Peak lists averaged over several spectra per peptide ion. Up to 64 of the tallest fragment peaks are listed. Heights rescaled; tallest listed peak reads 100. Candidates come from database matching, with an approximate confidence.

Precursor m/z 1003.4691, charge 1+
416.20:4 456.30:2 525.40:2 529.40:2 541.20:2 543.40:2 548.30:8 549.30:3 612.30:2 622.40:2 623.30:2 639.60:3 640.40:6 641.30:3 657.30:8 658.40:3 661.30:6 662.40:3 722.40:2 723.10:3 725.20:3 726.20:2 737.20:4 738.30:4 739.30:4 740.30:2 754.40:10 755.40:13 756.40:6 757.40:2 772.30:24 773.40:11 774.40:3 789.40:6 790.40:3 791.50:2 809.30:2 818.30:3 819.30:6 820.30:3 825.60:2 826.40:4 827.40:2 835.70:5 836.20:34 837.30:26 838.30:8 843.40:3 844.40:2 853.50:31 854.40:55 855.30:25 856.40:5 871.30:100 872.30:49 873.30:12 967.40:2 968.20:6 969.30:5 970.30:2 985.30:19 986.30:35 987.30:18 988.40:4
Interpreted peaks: 548.30 (y5), 772.30 (b7), 871.30 (b8 +V), 754.40 (b7-H2O), 853.50 (b8-H2O), 854.40 (b8-NH3), 549.30 (y5 M+1), 773.40 (b7 M+1), 855.30 (b8-NH3 M+1), 872.30 (b8 M+1)
Proposed sequence: VDQLSNDVN
How sure: very strong
Mods: none
Chemical formula: C40H66N12O18
Matched intensity: 50%

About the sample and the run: The sample was prepared from Escherichia coli. Dissociation method: CID. Expect fragment mass errors of up to 0.5 m/z.